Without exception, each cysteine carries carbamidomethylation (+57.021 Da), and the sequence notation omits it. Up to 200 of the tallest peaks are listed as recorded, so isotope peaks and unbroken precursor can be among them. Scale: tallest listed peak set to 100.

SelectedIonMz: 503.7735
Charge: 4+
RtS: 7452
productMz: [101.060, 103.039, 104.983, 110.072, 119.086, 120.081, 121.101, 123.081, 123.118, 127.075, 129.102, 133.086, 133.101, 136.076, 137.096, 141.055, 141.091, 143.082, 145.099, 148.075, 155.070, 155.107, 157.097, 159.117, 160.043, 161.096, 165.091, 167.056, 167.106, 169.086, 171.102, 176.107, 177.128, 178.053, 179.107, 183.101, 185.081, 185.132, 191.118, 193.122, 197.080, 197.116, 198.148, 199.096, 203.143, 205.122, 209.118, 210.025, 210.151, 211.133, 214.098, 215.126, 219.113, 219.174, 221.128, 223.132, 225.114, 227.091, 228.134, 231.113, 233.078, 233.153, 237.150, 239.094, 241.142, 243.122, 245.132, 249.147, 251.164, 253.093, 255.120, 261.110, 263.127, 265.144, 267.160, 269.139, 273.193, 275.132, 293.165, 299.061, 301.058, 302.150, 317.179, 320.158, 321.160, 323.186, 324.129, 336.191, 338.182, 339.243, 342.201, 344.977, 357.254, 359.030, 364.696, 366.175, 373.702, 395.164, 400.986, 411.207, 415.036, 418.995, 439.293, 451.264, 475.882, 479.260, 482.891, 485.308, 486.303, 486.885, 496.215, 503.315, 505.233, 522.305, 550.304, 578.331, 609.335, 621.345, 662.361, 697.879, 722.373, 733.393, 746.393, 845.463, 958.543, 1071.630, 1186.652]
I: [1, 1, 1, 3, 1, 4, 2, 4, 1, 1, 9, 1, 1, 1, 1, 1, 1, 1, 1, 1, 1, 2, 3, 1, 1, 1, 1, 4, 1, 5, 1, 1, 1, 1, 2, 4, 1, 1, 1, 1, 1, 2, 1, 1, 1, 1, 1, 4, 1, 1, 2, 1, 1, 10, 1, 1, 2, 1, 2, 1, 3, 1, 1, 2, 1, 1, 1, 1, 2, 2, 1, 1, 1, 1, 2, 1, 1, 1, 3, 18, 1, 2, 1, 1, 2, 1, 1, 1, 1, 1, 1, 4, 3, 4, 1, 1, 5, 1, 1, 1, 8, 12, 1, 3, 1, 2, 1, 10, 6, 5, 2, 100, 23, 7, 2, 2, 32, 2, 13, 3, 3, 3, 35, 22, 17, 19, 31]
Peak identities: 338.182 y2, 451.264 y3, 522.305 y4, 609.335 y5, 746.393 y6, 373.702 y6++, 845.463 y7, 958.543 y8, 1071.630 y9, 1186.652 y10, 662.361 y11++, 697.879 y12++, 733.393 y13++, 157.097 b2, 228.134 b3, 321.160 y2-NH3, 364.696 y6-H2O++, 129.102 a2, 143.082 AA internal, 191.118 AF-CO internal, 219.113 AF internal, 253.093 HD internal, 302.150 AFT-H2O internal, 320.158 AFT internal, 324.129 AHD internal, 342.201 DLL internal, 366.175 HDL internal, 395.164 AAHD internal, 479.260 HDLL internal, 110.072 imm(H), 120.081 imm(F), 136.076 imm(Y)
Leading candidate: GVAAFTAAHDLLVHSALYR
P(correct): 99%
Other possibilities: none
Modifications: none
Theoretical neutral mass: 2011.0639 Da
Explained intensity: 43%
Cleavages seen: 14 of 18
Precursor neutral mass: 2011.065 Da

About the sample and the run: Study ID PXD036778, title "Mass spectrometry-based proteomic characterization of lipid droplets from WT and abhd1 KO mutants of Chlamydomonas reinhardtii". Sample from Chlamydomonas reinhardtii. The sample: material: isolated lipid droplets; treatment: nitrogen starvation; genotype: wild type. Protease for the digest: trypsin. Measurements were performed with Q Exactive HF as the instrument.